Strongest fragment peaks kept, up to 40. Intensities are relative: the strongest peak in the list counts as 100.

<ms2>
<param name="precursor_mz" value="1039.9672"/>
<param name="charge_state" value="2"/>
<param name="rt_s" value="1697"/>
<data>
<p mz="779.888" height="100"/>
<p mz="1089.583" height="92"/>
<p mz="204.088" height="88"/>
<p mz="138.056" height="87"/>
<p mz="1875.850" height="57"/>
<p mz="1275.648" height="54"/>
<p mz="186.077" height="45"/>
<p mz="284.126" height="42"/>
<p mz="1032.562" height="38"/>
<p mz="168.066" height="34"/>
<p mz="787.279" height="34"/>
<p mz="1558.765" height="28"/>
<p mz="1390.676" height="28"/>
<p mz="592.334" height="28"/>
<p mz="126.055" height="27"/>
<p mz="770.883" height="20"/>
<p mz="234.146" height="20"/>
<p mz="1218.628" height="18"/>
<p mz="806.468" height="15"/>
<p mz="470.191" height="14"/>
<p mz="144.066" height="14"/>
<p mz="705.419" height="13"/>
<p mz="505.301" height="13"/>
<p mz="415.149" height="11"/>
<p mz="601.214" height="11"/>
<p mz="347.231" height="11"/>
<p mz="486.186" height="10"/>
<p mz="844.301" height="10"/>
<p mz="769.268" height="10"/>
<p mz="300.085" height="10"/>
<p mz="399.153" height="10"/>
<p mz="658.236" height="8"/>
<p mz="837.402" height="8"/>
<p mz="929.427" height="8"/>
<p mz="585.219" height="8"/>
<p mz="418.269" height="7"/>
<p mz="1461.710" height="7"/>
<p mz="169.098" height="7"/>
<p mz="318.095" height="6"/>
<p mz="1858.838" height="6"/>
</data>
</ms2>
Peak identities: 234.146 (y2 +SK); 347.231 (y3 +L); 418.269 (y4 +A); 505.301 (y5 +S); 592.334 (y6 +S); 705.419 (y7 +L); 806.468 (y8 +T); 1032.562 (y10 +PE); 1089.583 (y11 +G); 1218.628 (y12 +E); 1275.648 (y13 +G); 1390.676 (y14 +D); 1461.710 (y15 +A); 1558.765 (y16 +P); 779.888 (y16²⁺); 837.402 (y17²⁺ +D); 318.095 (b3 +DSD); 415.149 (b4 +P); 486.186 (b5 +A); 601.214 (b6 +D); 658.236 (b7 +G); 787.279 (b8 +E); 844.301 (b9 +G); 770.883 (y16-H2O²⁺); 300.085 (b3-H2O); 769.268 (b8-H2O); 138.056 (HexNAc fragment oxonium); 144.066 (HexNAc fragment oxonium); 168.066 (HexNAc-2H2O oxonium); 186.077 (HexNAc-H2O oxonium); 204.088 (HexNAc oxonium); 1875.850 (Y0); 169.098 (internal PA); 284.126 (internal DPA); 399.153 (internal DPAD); 470.191 (internal PADGE)
Candidate: DSDPADGEGPETLSSALSK + O-linked sugar of composition HexNAc1 (+203.079 Da) (site open)
Probability correct: 90%
Measured neutral mass: 2077.920 Da

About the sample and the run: This sample is of Homo sapiens origin. Recorded for this sample: strain: HEK293T; material: cells, anti-FLAG immunoprecipitate (SETD5 gel band); genotype: Flag-SETD5 and OGT overexpression; treatment: Thiamet-G (OGA inhibitor); extract: anti-FLAG immunoprecipitation, in-gel tryptic digest. The proteins had been digested by trypsin. Instrument = Orbitrap Fusion Lumos; fragmentation = HCD.